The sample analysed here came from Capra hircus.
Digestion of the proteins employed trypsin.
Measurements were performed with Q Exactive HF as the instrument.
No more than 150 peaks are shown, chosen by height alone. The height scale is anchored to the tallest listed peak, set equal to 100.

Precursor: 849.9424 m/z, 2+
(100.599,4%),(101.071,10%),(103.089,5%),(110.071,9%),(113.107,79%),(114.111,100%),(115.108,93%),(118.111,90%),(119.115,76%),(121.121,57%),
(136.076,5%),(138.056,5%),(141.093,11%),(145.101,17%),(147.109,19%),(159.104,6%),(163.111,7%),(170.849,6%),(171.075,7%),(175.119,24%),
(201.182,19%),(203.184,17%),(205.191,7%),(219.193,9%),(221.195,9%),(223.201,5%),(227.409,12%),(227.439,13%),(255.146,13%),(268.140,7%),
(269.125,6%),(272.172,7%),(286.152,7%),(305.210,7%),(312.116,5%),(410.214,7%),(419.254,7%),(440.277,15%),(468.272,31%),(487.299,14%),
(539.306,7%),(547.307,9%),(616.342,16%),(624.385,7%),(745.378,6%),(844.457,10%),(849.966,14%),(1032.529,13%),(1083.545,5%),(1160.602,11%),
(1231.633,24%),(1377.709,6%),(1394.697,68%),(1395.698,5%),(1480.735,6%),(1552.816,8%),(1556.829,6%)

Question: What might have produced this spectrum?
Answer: [iTRAQ8plex]-YAQSTVEEALQR
Chance of being right: 0.90

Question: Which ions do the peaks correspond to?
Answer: 101.071 (Imm-Q), 113.107 (tag reporter), 114.111 (tag reporter), 115.108 (tag reporter), 118.111 (tag reporter), 119.115 (tag reporter), 121.121 (tag reporter), 136.076 (Imm-Y), 175.119 (y1), 286.152 (y2-NH3), 305.210 (tag ion), 440.277 (a1), 468.272 (b1), 487.299 (y4), 539.306 (b2), 616.342 (y5), 745.378 (y6), 844.457 (y7), 1032.529 (y9), 1083.545 (b7), 1160.602 (y10), 1231.633 (y11)

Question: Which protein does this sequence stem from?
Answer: von Willebrand factor A domain-containing protein 5A (VWA5A, A0A452FAR3), residues 345 to 356.

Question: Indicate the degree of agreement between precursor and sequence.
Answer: The expected m/z is 849.9518, making the error -11.1 ppm.

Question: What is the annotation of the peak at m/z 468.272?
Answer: That peak, m/z 468.272, is b1: the first residue (Y), charge 1+.

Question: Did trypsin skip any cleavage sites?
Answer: The peptide contains none.